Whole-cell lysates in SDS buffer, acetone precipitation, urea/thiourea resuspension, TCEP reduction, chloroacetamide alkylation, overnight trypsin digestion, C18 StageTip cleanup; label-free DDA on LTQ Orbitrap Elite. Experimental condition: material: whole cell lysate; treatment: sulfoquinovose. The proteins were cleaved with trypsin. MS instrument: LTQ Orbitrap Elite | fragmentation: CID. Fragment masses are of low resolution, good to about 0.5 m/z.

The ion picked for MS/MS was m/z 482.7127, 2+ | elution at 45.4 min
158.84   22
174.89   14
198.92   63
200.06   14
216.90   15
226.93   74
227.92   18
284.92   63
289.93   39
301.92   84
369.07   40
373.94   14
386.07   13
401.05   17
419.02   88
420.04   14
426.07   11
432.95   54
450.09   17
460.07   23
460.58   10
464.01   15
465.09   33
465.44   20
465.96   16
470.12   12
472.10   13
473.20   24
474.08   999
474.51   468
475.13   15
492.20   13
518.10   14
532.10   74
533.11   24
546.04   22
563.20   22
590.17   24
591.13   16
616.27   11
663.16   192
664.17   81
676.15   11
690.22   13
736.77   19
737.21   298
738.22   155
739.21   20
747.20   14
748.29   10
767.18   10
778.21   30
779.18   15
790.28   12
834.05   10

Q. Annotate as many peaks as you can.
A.
474.51  precursor-NH3²⁺
663.16  y5
419.02  y3
301.92  b2
664.17  y5 isotope
532.10  y4
284.92  b2-NH3
432.95  b3
289.93  y2
778.21  y6
533.11  y4 isotope
546.04  b4
779.18  y6 isotope
420.04  y3 isotope

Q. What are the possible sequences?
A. WDMIEDR, 0.99

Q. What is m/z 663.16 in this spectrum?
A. The ion y5 accounts for m/z 663.16: the last 5 residues (MIEDR), charge 1+.

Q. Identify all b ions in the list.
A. b2, b3 and b4.

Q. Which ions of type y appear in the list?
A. y2, y3, y4, y5 and y6.

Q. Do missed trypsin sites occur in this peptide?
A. No site was missed.